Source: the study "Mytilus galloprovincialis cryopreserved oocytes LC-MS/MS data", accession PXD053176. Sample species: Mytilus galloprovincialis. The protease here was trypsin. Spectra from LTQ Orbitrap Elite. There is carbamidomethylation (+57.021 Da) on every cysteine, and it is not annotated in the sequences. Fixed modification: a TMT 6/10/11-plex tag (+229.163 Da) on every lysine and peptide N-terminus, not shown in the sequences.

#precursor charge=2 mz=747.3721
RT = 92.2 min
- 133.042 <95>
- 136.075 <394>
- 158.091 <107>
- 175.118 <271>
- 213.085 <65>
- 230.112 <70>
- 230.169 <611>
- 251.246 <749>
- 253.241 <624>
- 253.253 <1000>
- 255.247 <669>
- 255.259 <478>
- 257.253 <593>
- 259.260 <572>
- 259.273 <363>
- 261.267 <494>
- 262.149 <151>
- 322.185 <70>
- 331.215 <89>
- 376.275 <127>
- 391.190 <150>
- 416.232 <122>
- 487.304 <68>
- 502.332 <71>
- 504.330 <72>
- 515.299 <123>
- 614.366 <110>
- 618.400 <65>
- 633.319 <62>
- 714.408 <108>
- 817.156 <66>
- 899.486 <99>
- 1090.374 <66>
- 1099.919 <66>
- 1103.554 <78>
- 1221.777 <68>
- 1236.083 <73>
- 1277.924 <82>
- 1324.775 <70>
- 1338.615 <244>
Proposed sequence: EGVVTCLDESR
Confidence in the match: probable, 90%
Mods: only the fixed ones | Chemical formula: C58[13C]4H105N16[15N]O23S | Precursor mass error: -6.6 ppm | Bonds covered: 6 of 10 | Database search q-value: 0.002 | Species: Mytilus galloprovincialis | Stretches of unproven order: E1-G2, T5-D8
Ion assignments: 230.169 -> tag ion; 175.118 -> y1; 262.149 -> y2; 391.190 -> y3; 515.299 -> b3; 416.232 -> b2; 614.366 -> b4; 158.091 -> y1-NH3; 133.042 -> imm C(cam); 331.215 -> a1; 1103.554 -> b8; 487.304 -> a3